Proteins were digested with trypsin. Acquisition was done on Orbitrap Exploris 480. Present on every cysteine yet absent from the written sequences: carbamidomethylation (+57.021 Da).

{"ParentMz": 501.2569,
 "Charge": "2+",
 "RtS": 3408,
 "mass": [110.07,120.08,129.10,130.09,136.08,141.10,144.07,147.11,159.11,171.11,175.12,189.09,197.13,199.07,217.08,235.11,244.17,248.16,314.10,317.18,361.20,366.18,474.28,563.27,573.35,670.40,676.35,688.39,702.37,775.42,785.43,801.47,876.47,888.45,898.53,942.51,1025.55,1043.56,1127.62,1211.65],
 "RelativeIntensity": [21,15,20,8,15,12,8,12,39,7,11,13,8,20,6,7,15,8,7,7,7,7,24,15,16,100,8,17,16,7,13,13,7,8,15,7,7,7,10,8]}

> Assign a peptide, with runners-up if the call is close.
DTDPVIWR, probability 0.99

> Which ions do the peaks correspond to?
- 175.12: y1+
- 189.09: a2+
- 199.07: b2-H2O+
- 217.08: b2+
- 314.10: b3-H2O+
- 361.20: y2+
- 474.28: y3+
- 573.35: y4+
- 670.40: y5+
- 785.43: y6+

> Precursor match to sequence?
That is an error of +1.4 ppm, since the calculated m/z is 501.2562.

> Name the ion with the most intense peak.
m/z 670.40 is y5+: the last 5 residues (PVIWR), charge 1+.

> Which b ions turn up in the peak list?
b2.